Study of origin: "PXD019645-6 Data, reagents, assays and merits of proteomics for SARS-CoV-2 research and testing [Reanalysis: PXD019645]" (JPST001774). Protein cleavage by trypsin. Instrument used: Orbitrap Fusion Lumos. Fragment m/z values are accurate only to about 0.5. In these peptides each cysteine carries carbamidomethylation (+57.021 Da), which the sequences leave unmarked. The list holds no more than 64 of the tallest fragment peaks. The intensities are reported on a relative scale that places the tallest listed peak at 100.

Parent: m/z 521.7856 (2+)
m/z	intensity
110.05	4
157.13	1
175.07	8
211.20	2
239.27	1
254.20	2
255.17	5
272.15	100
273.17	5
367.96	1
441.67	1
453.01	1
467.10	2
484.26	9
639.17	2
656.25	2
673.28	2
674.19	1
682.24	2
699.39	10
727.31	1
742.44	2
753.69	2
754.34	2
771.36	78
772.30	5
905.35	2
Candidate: RVLDTADPR (prob. 99%)
Modified residues: none
Formula: C43H75N15O15
Monoisotopic mass: 1041.5567 Da
Bond coverage: 3 of 8
Neutral mass: 1041.557 Da
Order not fixed by the main ion series: R1-D4, T5-D7
Fragment annotation: {"y1": 175.07, "y2-NH3": 255.17, "y2": 272.15, "b4": 484.26, "b7-NH3": 754.34, "b7": 771.36, "b7 M+1": 772.30}